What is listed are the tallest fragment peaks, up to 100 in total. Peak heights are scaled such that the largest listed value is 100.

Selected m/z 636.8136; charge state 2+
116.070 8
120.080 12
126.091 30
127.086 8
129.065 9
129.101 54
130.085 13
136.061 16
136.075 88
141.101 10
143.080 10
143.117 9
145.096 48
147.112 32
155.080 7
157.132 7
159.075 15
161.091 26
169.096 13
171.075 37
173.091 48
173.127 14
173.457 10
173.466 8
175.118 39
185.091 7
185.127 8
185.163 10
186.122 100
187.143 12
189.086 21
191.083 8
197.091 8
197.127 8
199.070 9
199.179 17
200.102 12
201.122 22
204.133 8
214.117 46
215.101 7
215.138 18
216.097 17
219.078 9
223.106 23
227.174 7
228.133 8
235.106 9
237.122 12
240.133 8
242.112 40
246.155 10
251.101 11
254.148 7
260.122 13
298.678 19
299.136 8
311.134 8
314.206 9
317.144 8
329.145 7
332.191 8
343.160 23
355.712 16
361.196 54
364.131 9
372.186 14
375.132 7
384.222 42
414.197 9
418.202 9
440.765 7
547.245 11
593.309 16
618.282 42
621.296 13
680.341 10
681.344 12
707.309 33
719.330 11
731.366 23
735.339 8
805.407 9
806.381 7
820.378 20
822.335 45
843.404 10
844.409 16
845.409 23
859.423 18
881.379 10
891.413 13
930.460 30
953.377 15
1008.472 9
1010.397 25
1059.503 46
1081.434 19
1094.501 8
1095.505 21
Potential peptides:
- NVEAQIAENER | 99%
PTMs: none
Explained intensity: 25%
Cleavages seen: 8 of 10
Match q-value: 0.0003
Precursor neutral mass: 1271.613 Da
Labelled peaks: 175.118 y1, 186.122 a2, 197.091 b2-NH3, 214.117 b2, 311.134 int(EAQ-H2O), 329.145 int(EAQ), 343.160 b3, 384.222 int(AQIA), 414.197 b4, 418.202 y3, 547.245 y4, 618.282 y5, 731.366 y6, 859.423 y7, 930.460 y8, 1059.503 y9

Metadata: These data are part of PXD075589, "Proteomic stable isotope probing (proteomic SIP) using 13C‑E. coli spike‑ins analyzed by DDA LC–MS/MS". Recorded for this sample: organism: mouse gut microbiome with Escherichia coli spike-in; material: feces peptides spiked with E. coli peptides; treatment: 13C-labeled E. coli peptide spike-in; dose: 50 atom% 13C. The protein sample was treated with trypsin for digestion. Tandem mass spectra were obtained on Orbitrap Fusion by means of HCD fragmentation.